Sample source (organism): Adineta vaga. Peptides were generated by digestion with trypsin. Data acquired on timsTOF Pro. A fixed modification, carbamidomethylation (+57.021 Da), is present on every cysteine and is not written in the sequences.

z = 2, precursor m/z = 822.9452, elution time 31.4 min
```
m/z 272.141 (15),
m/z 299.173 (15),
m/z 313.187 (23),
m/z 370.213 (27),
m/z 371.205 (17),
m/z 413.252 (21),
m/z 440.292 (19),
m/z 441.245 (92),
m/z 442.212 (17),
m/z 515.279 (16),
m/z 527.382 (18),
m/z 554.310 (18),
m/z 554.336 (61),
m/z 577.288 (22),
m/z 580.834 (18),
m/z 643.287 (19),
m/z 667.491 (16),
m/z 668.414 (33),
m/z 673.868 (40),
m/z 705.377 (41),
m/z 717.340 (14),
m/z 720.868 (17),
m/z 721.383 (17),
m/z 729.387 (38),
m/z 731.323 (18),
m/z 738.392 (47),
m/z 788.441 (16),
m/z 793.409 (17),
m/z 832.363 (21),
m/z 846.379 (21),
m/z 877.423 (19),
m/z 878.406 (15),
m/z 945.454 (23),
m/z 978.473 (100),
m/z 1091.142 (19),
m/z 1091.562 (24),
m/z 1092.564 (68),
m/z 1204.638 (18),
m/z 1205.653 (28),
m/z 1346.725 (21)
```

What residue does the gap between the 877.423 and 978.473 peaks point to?
The spacing comes out at 101.050. That corresponds to threonine (T), residue mass 101.048.

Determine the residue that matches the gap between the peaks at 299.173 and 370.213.
The gap comes to 71.040. The residue that fits is alanine (A), residue mass 71.037.

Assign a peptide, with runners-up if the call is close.
AVQAAILTGDKSEDVK
Match confidence: very strong

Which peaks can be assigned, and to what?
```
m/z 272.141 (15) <?>,
m/z 299.173 (15) <b(3)>,
m/z 313.187 (23) <?>,
m/z 370.213 (27) <b(4)>,
m/z 371.205 (17) <?>,
m/z 413.252 (21) <a(5)>,
m/z 440.292 (19) <?>,
m/z 441.245 (92) <b(5)>,
m/z 442.212 (17) <?>,
m/z 515.279 (16) <?>,
m/z 527.382 (18) <?>,
m/z 554.310 (18) <?>,
m/z 554.336 (61) <b(6)>,
m/z 577.288 (22) <y(5)>,
m/z 580.834 (18) <?>,
m/z 643.287 (19) <?>,
m/z 667.491 (16) <?>,
m/z 668.414 (33) <?>,
m/z 673.868 (40) <y(13)^2>,
m/z 705.377 (41) <y(6)>,
m/z 717.340 (14) <?>,
m/z 720.868 (17) <?>,
m/z 721.383 (17) <?>,
m/z 729.387 (38) <y(14)-17^2>,
m/z 731.323 (18) <?>,
m/z 738.392 (47) <?>,
m/z 788.441 (16) <?>,
m/z 793.409 (17) <?>,
m/z 832.363 (21) <?>,
m/z 846.379 (21) <?>,
m/z 877.423 (19) <y(8)>,
m/z 878.406 (15) <?>,
m/z 945.454 (23) <?>,
m/z 978.473 (100) <y(9)>,
m/z 1091.142 (19) <?>,
m/z 1091.562 (24) <y(10)>,
m/z 1092.564 (68) <?>,
m/z 1204.638 (18) <y(11)>,
m/z 1205.653 (28) <?>,
m/z 1346.725 (21) <y(13)>
```

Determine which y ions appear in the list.
y5, y6, y8, y9, y10, y11 and y13.